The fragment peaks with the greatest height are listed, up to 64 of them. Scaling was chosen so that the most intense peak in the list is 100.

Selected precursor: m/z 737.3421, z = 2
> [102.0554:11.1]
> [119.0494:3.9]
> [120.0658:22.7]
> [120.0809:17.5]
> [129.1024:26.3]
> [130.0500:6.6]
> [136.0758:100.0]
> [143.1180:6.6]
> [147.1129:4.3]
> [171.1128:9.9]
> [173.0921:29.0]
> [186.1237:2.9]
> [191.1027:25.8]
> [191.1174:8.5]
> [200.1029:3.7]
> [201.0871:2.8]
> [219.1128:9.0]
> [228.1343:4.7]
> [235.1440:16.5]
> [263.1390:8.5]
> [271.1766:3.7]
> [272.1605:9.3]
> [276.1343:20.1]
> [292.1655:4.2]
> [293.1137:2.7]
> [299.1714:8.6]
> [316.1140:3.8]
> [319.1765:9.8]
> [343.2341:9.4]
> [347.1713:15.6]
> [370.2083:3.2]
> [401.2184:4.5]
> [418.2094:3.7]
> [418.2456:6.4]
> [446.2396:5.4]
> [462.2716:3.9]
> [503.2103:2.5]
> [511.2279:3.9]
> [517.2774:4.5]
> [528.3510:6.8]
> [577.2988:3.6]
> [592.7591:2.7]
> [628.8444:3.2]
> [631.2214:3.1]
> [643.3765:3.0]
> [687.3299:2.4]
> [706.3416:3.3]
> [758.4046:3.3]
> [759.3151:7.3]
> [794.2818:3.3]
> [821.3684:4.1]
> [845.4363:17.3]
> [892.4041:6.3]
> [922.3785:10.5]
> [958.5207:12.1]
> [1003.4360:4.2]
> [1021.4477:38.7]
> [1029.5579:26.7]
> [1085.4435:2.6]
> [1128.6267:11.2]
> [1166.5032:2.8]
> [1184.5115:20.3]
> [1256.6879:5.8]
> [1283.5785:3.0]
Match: VYKADEDAEYVAT
Confidence in the match: secure
Chemical formula: C65H96N14O25; Error: +1.7 ppm; Source protein: 3-isopropylmalate dehydratase large subunit (leuC, A3DHI4); Position in protein: 248-260; Protein's organism: Acetivibrio thermocellus; Measured neutral mass: 1472.670 Da; Specificity: one end was not made by the enzyme; Order not shown by the fragments: V1-Y2, K3-A4
Matched peaks:
y1-H2O	102.0554
y1	120.0658
immonium Y	136.0758
internal VA-CO	143.1180
internal VA	171.1128
y2-H2O	173.0921
y2	191.1027
internal AE	201.0871
a2	235.1440
b2	263.1390
y3-H2O	272.1605
internal YK	292.1655
internal EY	293.1137
internal ADE	316.1140
b4	462.2716
b9²⁺	511.2279
b5	577.2988
b10²⁺	592.7591
b6	706.3416
b7	821.3684
b8	892.4041
b9-H2O	1003.4360
b9	1021.4477
b10-H2O	1166.5032
b10	1184.5115
b11	1283.5785

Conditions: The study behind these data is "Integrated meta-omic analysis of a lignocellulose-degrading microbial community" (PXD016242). Sample details: organism: SEM1b microbial consortium (Ruminiclostridium thermocellum, Coprothermobacter proteolyticus, Methanothermobacter thermautotrophicus and others); material: cells from culture; medium: spruce cellulose medium; time: 38 h. The digestion used trypsin. Acquisition: HCD on Q Exactive.